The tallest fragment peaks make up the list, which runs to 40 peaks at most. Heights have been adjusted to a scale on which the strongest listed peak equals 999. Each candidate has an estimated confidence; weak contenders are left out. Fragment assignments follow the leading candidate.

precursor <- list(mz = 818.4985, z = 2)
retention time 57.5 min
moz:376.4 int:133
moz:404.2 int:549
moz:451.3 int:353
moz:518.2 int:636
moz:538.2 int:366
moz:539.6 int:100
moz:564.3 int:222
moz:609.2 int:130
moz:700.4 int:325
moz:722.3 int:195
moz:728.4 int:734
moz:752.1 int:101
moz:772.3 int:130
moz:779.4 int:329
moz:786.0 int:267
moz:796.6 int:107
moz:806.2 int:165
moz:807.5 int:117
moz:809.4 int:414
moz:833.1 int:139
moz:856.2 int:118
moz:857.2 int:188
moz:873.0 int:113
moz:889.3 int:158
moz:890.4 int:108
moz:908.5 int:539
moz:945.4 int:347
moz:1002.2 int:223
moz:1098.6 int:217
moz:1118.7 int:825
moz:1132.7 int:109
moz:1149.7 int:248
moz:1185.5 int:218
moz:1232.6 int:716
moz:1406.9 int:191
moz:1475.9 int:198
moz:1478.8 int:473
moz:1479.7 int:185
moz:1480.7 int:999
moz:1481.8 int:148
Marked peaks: 404.2 [b1]; 451.3 [y1]; 518.2 [b2]; 538.2 [y2]; 609.2 [y3]; 722.3 [y4]; 728.4 [b4]; 779.4 [y5]; 809.4 [p-18^2]; 908.5 [y6]; 1098.6 [b8]; 1118.7 [y8]; 1185.5 [b9]; 1232.6 [y9]
Candidate: (tmtpro)-VNPIQ(deam)GLASK(tmtpro) (confidence 99%)
Modified residues: a TMTpro tag on the N-terminus, deamidation on Q5 and a TMTpro tag on K10 | Mass error: -1.7 ppm | Bond coverage: 8 of 9 | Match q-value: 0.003 | Neutral mass: 1634.982 Da

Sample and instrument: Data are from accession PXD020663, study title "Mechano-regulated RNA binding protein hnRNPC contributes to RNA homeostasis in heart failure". Sample: Homo sapiens. The peptides result from digestion with trypsin. Acquired on Orbitrap Fusion Lumos with CID. MS2 resolution: low (0.5 m/z tolerance).